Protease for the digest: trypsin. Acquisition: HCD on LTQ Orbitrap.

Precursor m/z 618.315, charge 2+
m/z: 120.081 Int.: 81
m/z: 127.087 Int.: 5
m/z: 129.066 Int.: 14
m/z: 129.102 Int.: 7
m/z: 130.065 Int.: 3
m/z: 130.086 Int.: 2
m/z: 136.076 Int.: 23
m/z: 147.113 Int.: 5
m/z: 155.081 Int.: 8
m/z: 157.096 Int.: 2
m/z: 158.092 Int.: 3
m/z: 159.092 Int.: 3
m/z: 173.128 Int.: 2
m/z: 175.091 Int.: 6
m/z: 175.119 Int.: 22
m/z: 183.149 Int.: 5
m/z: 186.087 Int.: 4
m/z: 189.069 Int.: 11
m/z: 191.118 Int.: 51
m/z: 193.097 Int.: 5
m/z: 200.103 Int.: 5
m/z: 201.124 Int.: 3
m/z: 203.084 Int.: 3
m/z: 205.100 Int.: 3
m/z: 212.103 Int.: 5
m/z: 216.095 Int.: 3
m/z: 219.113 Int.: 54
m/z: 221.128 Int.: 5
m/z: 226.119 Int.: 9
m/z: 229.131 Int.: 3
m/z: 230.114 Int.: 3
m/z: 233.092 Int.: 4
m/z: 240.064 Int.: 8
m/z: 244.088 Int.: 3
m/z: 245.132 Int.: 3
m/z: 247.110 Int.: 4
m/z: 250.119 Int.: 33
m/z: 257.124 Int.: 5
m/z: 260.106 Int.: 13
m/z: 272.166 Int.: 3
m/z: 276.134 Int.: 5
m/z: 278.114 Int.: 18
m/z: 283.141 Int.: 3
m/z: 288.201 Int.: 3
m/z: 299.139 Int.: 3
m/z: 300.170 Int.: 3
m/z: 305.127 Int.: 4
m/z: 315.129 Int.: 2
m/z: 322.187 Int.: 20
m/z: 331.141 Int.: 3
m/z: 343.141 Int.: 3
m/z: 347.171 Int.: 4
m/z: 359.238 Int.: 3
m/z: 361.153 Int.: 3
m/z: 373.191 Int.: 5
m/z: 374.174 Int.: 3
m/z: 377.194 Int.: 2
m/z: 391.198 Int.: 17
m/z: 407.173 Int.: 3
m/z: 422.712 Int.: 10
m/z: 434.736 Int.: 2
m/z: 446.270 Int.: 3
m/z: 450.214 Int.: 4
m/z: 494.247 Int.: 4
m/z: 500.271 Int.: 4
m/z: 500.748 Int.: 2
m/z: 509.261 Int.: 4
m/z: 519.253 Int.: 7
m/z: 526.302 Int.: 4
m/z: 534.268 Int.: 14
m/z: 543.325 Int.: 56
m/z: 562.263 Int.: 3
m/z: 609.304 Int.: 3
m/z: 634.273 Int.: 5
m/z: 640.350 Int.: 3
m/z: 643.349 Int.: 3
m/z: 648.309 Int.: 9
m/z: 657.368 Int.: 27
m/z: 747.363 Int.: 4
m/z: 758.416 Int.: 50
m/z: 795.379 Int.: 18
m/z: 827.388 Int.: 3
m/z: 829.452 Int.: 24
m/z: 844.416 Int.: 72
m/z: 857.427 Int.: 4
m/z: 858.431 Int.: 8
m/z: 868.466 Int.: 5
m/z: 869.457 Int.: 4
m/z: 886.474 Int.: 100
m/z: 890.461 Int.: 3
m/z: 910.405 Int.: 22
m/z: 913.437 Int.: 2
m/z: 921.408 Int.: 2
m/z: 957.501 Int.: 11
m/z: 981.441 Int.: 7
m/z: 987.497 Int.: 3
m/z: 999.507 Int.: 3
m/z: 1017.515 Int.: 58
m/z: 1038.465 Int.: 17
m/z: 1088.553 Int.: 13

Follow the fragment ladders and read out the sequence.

A precursor at m/z 618.315 with charge 2+ means a neutral mass of 1234.615 Da.

The y ladder begins at 19.018 (water plus a proton) and is read from the C-terminus:
y1 175.119: +156.101 = R
y2 288.201: +113.082 = L/I
y3 359.238: +71.037 = A
y4 446.270: +87.032 = S
y5 543.325: +97.055 = P
y6 657.368: +114.043 = N
y7 758.416: +101.048 = T
y8 829.452: +71.036 = A
y9 886.474: +57.022 = G
y10 1017.515: +131.041 = M
y11 1088.553: +71.038 = A
From the last y ion to the whole peptide (MH+): 147.07 = F

For the b series, read from the N-terminus and start from a proton (1.007):
b2 219.113: +218.106 = a gap that may be A + F (this step gives no order)
b4 407.173: +188.060 = a gap that may be G + M, or S + T (this step gives no order)

Result: FAMGATNPSALR, 1234.613 Da (calculated). The masses do not tell L from I, so that choice is not read from the ladders.

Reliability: 99%
Interpreted peaks: 175.119 [y1], 288.201 [y2], 359.238 [y3], 446.270 [y4], 543.325 [y5], 657.368 [y6], 758.416 [y7], 829.452 [y8], 886.474 [y9], 1017.515 [y10], 509.261 [y10²⁺], 1088.553 [y11], 219.113 [b2], 407.173 [b4], 158.092 [y1-NH3], 526.302 [y5-NH3], 868.466 [y9-H2O], 434.736 [y9-H2O²⁺], 999.507 [y10-H2O], 500.748 [y10-NH3²⁺], 191.118 [a2], 609.304 [precursor-H2O²⁺], 129.066 [int. GA], 175.091 [int. AM-CO], 189.069 [int. MG], 203.084 [int. AM], 212.103 [int. NP], 230.114 [int. GAT], 260.106 [int. AMG], 331.141 [int. AMGA], 361.153 [int. MGAT], 120.081 [immonium F]